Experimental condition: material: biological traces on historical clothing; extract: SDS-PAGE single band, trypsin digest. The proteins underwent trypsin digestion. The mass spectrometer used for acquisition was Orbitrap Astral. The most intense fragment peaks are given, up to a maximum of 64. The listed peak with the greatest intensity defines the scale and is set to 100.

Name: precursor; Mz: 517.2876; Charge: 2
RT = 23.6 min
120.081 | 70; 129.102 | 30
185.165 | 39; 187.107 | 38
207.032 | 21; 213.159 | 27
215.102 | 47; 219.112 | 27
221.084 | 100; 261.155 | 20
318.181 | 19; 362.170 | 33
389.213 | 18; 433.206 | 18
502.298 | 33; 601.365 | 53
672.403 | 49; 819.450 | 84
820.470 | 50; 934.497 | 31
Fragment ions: 120.08 [immonium F] | 129.10 [y1-H2O+] | 185.17 [internal-VL-CO] | 187.11 [a2+] | 213.16 [internal-VL] | 215.10 [b2+] | 219.11 [internal-FA] | 261.16 [y2+] | 318.18 [internal-FAV] | 362.17 [b3+] | 389.21 [y3+] | 433.21 [b4+] | 502.30 [y4+] | 601.37 [y5+] | 672.40 [y6+] | 934.50 [y8+]
Candidate sequences:
#1 VDFAVLQNK, probability 0.99
Elemental formula: C47H76N12O14
Theoretical neutral mass: 1032.5604 Da
Mass error: +0.2 ppm
Intensity explained: 68%
Backbone bonds with an ion: 7 of 8
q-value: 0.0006
Observed mass: 1032.561 Da